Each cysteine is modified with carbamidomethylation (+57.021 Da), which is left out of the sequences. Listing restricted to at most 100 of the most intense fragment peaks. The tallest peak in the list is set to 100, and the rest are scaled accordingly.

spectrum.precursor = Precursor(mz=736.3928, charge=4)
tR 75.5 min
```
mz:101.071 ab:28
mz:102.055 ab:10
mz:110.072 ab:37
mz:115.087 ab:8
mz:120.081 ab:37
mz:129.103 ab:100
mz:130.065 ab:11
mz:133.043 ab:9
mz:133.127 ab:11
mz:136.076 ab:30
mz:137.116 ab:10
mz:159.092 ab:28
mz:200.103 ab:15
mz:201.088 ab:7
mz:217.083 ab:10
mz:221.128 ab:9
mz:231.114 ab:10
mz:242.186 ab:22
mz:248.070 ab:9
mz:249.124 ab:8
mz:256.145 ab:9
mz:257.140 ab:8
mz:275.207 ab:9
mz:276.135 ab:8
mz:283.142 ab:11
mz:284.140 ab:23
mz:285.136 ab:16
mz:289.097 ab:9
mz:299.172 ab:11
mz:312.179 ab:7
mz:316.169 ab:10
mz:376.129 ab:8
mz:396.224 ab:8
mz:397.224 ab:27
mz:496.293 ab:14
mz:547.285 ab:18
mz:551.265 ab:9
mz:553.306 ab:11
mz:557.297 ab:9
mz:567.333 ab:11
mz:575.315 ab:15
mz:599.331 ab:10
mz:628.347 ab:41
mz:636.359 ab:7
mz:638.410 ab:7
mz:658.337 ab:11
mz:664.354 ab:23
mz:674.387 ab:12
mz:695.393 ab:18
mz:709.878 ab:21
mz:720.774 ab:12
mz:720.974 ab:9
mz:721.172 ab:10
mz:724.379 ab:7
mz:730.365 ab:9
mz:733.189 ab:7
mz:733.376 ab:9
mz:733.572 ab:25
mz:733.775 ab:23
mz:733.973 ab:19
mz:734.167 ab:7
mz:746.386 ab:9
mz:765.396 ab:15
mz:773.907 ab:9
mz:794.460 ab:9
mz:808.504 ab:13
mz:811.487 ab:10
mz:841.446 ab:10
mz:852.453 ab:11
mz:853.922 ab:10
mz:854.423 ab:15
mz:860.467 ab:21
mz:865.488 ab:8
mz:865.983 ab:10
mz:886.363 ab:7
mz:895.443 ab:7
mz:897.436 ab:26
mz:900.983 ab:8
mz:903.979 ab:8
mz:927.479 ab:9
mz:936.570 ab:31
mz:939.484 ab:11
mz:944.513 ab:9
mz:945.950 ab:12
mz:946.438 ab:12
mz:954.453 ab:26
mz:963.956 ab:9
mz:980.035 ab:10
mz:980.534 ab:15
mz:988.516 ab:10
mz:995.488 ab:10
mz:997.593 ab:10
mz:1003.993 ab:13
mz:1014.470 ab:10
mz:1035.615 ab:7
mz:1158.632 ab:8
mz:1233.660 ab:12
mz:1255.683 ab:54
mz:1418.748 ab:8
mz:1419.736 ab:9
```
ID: LKPWLVAQVNSCQYPGLQWVNGEKK
Confidence in the match: 99%
PTMs: only the fixed ones | Elemental formula: C135H208N36O36S | Precursor mass error: +5.0 ppm | Cleavages seen: 16 of 24 | Protein match: Interferon regulatory factor 5 (IRF5, Q13568) | Species: Homo sapiens
Fragment annotation: 275.21 y2 +KK, 575.32 y5 +NGE, 674.39 y6 +V, 860.47 y7 +W, 988.52 y8 +Q, 1158.63 y10 +GL, 1255.68 y11 +P, 628.35 y11++, 1418.75 y12 +Y, 709.88 y12++, 773.91 y13++ +Q, 853.92 y14++ +C, 897.44 y15++ +S, 954.45 y16++ +N, 1003.99 y17++ +V, 242.19 b2 +LK, 638.41 b5 +PWL, 808.50 b7 +VA, 936.57 b8 +Q, 129.10 y1-H2O, 557.30 y5-H2O, 765.40 y13-NH3++, 945.95 y16-NH3++, 995.49 y17-NH3++, 299.17 int VAQ, 376.13 int SCQ, 396.22 int PGLQ, 397.22 int PWL, 496.29 int PWLV, 567.33 int PWLVA, 695.39 int PWLVAQ, 101.07 immonium Q, 102.06 immonium E, 133.04 immonium C(cam), 136.08 immonium Y, 159.09 immonium W, 854.42 y14++ M+1

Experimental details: Sample species: Homo sapiens. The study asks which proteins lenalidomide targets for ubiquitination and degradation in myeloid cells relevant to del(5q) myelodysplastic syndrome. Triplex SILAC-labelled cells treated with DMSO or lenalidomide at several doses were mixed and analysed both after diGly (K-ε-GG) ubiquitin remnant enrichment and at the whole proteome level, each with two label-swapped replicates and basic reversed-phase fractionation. Experimental condition: extract: whole proteome; method: triplex SILAC (light/medium/heavy), basic reversed-phase fractionation, Q Exactive; silac mix: light DMSO, medium lenalidomide 1 uM, heavy lenalidomide 10 uM; fraction: 10. For digestion, trypsin was used. Fragmentation was done with HCD.